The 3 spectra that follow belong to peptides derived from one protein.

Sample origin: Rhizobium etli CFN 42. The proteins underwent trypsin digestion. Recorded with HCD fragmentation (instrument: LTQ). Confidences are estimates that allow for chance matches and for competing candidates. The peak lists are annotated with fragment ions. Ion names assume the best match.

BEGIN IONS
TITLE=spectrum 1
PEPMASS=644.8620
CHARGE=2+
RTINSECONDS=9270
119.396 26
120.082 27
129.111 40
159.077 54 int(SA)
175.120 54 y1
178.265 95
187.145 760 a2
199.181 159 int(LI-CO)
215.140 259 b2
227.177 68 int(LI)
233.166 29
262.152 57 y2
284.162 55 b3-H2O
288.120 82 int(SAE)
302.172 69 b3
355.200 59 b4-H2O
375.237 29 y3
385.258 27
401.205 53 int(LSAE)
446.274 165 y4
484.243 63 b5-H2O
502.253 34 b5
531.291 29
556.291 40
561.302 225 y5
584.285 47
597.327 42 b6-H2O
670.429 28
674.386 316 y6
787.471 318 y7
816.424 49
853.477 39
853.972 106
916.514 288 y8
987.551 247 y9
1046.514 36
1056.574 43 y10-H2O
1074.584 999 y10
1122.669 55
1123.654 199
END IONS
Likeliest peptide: TLSAELIDALSR
Estimated probability: 99%

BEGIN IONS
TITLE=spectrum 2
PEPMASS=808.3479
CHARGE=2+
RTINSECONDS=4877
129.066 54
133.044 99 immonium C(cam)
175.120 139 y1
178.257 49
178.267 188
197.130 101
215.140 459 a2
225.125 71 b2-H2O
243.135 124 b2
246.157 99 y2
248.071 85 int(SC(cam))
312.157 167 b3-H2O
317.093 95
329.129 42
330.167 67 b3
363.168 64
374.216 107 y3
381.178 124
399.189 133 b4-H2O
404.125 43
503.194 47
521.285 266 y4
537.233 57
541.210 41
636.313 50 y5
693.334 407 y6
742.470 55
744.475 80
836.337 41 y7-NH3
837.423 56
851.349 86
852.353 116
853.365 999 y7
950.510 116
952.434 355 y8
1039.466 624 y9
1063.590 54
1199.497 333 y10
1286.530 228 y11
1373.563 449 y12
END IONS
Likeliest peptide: EISSC(cam)SVC(cam)GDFQAR
Estimated probability: 99%

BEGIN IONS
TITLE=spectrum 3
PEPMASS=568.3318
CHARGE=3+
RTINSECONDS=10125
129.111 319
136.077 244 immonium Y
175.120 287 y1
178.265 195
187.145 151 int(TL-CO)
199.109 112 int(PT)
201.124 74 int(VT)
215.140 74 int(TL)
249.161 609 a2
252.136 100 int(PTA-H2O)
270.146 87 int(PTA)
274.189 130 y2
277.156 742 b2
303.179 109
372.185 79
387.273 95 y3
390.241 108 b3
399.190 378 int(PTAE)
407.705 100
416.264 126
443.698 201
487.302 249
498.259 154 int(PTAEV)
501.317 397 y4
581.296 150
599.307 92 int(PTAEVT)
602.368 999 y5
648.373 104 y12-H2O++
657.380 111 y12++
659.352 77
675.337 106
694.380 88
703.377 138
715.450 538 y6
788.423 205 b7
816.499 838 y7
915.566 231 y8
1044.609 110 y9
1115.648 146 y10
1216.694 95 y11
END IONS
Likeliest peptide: YLIPTAEVTLTNLVR
Estimated probability: 99%

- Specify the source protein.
  Serine--tRNA ligase (serS, Q2K967).

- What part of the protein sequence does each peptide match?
  TLSAELIDALSR (93-104), YLIPTAEVTLTNLVR (227-241), EISSCSVCGDFQAR (349-362).

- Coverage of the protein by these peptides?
  41 out of 427 residues (10%).